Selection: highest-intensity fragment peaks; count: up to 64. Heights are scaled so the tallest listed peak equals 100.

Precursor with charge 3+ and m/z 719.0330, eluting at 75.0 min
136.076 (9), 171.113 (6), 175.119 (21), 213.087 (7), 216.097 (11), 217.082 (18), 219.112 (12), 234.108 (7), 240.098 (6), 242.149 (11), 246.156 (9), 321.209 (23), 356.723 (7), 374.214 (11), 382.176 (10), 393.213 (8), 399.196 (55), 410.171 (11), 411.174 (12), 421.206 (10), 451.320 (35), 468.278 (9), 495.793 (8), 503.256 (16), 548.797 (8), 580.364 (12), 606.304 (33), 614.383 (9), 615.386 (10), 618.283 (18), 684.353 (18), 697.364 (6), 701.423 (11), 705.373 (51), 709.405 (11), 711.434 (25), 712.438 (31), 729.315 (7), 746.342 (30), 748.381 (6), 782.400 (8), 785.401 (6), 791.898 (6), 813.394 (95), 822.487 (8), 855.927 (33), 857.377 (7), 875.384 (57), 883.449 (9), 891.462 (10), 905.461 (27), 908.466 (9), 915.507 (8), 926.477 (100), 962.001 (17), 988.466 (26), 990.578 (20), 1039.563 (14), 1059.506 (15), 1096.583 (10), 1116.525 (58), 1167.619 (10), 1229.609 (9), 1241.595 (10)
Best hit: [+304.2071]-YSEELIGALEQDEQAR
Assignment confidence: 99%
Intensity explained: 53%
Bonds covered: 14 of 15
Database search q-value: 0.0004
Protein match: Plexin-A2 (Plxna2, P70207)
Protein positions: 1860-1875
Neutral mass: 2154.077 Da
Stretches of unproven order: S2-E3
Interpreted peaks: 175.119 = y1 +R; 246.156 = y2 +A; 374.214 = y3 +Q; 503.256 = y4 +E; 618.283 = y5 +D; 746.342 = y6 +Q; 875.384 = y7 +E; 988.466 = y8 +L; 1059.506 = y9 +A; 1116.525 = y10 +G; 1229.609 = y11 +I; 468.278 = b1 +[+304.2071]-Y; 684.353 = b3 +SE; 813.394 = b4 +E; 926.477 = b5 +L; 1039.563 = b6 +I; 1096.583 = b7 +G; 1167.619 = b8 +A; 729.315 = y6-NH3; 857.377 = y7-H2O; 606.304 = y11-H2O(2+); 908.466 = b5-H2O; 785.401 = a4; 171.113 = int(IG); 217.082 = int(SE); 242.149 = int(IGA); 136.076 = Imm-Y

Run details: The sample material stems from Mus musculus. Conditions of this sample: extract: streptavidin-enriched biotinylated proteins; fraction: fraction 2. Digested with trypsin. Fragmented by HCD.